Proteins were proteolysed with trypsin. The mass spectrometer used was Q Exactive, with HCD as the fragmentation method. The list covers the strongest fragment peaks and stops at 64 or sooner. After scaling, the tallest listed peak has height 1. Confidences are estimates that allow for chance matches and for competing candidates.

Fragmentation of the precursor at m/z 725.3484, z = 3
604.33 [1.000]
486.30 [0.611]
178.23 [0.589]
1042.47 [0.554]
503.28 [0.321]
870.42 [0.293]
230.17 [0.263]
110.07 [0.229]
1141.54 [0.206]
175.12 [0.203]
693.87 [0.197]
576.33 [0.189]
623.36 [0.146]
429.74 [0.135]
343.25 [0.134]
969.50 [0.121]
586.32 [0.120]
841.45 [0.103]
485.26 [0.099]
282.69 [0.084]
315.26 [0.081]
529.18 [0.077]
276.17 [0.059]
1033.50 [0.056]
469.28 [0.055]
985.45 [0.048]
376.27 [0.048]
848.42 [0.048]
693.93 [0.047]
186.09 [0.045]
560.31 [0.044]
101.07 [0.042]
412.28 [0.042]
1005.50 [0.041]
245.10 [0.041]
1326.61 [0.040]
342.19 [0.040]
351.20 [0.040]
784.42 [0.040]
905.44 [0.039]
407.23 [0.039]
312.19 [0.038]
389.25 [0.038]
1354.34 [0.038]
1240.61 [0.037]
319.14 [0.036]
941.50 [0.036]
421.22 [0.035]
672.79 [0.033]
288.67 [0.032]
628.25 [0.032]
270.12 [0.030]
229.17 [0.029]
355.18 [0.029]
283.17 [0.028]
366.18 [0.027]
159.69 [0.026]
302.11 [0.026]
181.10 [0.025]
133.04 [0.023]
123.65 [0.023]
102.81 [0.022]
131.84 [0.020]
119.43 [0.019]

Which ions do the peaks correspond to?
y1 175.12
y2 276.17
y3 389.25
y4 486.30
y5 623.36
y5++ 312.19
y7 870.42
y8 985.45
y9 1042.47
y10 1141.54
y12 1326.61
b1 343.25
b2 503.28
b3 604.33
b5 848.42
b6 905.44
b7 1033.50
y4-NH3 469.28
b3-H2O 586.32
b5-CH4SO 784.42
b6-CH4SO 841.45
b7-CH4SO 969.50
b10-CH4SO 1240.61
a1 315.26
a3 576.33
a7 1005.50
GQ internal 186.09
PM(+15.99) internal 245.10
PM(+15.99)G internal 302.11
Q immonium 101.07
H immonium 110.07
C(cam) immonium 133.04
intact tag 230.17

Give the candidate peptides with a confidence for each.
(+229.16)-IC(+57.02)TPM(+15.99)GQVGDSC(+57.02)HPLTR
Confidence: 0.99